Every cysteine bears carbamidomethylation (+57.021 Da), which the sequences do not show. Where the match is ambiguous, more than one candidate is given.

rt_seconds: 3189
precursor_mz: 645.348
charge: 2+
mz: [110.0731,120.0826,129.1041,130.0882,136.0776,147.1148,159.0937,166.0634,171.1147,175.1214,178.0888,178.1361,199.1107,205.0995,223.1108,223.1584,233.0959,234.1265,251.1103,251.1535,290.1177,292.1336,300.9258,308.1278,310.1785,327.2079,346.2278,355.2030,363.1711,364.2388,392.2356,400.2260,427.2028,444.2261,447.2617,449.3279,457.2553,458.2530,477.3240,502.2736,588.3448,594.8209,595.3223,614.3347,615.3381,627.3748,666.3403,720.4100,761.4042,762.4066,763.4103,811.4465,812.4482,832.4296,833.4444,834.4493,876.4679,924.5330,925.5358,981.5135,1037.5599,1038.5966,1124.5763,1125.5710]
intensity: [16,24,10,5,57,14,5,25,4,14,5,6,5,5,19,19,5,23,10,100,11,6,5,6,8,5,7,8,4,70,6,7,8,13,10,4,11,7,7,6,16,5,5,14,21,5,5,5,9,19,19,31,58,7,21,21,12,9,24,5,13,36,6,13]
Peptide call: TPEEIEALLM(ox)K - 90%
Elemental formula: C56H96N12O20S | Monoisotopic mass: 1288.6585 Da | Bonds covered: 4 of 10 | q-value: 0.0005 | Organism: Carnobacterium maltaromaticum | Neutral mass: 1288.681 Da | Stretches of unproven order: E3-I5, E6-M10
Assignments:
y1-NH3	130.0882
y1	147.1148
a2	171.1147
b2	199.1107
y10²⁺	594.8209
y10²⁺ M+1	595.3223
y6	720.4100
b10-H2O	1125.5710

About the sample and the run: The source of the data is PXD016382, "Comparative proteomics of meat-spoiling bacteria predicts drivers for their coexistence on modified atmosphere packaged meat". Sample details: material: bacterial cells; medium: meat simulation medium; time: exponential growth phase. Protein cleavage by trypsin. Spectra from Q Exactive HF-X, fragmentation method HCD.